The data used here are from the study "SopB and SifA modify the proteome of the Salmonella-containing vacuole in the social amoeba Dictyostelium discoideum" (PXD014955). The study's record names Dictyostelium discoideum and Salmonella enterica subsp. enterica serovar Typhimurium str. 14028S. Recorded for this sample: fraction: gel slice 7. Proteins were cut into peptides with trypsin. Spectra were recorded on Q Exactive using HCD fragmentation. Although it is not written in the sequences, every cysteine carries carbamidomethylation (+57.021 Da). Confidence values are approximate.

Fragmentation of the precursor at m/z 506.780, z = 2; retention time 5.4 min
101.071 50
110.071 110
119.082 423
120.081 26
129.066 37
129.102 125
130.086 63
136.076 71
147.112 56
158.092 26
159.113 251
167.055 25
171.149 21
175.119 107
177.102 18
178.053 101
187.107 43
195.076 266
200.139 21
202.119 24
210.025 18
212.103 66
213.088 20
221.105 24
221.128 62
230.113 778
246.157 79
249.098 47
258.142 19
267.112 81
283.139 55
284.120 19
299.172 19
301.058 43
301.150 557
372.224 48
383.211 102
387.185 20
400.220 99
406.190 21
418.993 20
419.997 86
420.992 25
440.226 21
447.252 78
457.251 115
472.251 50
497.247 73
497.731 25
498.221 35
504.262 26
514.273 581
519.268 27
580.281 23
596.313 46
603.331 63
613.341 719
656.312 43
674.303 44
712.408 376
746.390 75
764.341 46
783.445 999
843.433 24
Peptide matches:
  TQAVVGPNAR (0.99)
Elemental formula: C42H73N15O14
Matched intensity: 64%
Bonds covered: 7 of 9
Protein match: Small ribosomal subunit protein uS3 (rps3, P90526)
Species: Dictyostelium discoideum
Residues the ladder does not order: T1-Q2, P7-N8
Marked peaks: y8 = 783.445, b2 = 230.113, y6 = 613.341, y5 = 514.273, b3 = 301.150, y7 = 712.408, y4 = 457.251, y1 = 175.119, b4 = 400.220, y2 = 246.157, y5-NH3 = 497.247, b2-H2O = 212.103, b3-H2O = 283.139, immonium Q = 101.071, a4 = 372.224, y6-NH3 = 596.313, y1-NH3 = 158.092, a2 = 202.119, y4-NH3 = 440.226, b2-NH3 = 213.088, b3-NH3 = 284.120, internal-QAV = 299.172